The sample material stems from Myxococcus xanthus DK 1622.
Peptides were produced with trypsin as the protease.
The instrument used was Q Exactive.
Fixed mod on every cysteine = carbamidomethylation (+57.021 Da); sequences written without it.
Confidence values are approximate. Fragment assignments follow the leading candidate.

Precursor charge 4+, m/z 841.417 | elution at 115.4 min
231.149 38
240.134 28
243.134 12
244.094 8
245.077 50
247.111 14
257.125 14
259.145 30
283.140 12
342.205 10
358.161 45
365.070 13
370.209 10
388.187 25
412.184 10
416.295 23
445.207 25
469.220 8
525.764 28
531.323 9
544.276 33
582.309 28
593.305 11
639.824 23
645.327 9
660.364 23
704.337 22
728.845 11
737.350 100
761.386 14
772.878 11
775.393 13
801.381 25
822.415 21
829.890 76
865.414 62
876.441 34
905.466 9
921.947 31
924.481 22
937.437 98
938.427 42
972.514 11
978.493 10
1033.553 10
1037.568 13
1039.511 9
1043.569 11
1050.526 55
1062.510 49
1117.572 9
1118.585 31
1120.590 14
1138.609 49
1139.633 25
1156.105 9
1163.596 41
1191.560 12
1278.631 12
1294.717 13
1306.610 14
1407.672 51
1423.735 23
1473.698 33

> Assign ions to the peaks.
416.295,y3
531.323,y4
660.364,y5
775.393,y6
876.441,y7
1062.510,y8
1191.560,y9
1473.698,y12
737.350,y12++
772.878,y13++
801.381,y14++
829.890,y15++
865.414,y16++
921.947,y17++
978.493,y18++
240.134,b3
593.305,b8
822.415,b11
937.437,b12
1050.526,b13
1163.596,b14
1278.631,b15
1407.672,b16
728.845,y12-NH3++
243.134,EI internal
244.094,NE internal
245.077,DE internal
257.125,GAGA internal
283.140,PAN internal
358.161,LDE internal
412.184,PANE internal

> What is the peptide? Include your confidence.
APAPGAGASAADILDEILAGGAPANEWTDEDLKR, secure, 98%

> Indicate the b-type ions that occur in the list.
b3, b8, b11, b12, b13, b14, b15 and b16.

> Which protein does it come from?
General secretory system II protein E, N-terminal domain protein (MXAN_1090, Q1DDC3), residues 208 to 241.